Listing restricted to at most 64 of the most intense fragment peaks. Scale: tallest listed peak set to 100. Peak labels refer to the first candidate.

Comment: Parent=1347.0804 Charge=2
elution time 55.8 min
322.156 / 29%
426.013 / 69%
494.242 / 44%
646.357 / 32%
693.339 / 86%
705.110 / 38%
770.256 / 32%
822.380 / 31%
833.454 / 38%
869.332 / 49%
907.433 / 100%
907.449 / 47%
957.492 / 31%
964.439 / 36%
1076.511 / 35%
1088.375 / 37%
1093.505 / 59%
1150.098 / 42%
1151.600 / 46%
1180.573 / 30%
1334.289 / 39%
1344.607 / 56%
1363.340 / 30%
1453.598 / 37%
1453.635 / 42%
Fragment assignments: 322.156 [y2], 494.242 [y4], 693.339 [y6], 770.256 [b8], 822.380 [y7], 869.332 [b9], 1093.505 [y10]
Candidates:
- (pyro)-QGGDGNEEVSETITAEEAAEQATAM(ox)R (fairly confident)
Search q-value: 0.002; Precursor neutral mass: 2692.146 Da

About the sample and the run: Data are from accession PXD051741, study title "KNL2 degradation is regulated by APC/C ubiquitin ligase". Organism of origin: Arabidopsis thaliana. Conditions of this sample: extract: IgG bead affinity purification, in-gel tryptic digest. The sample was digested using trypsin. Instrument used: maXis.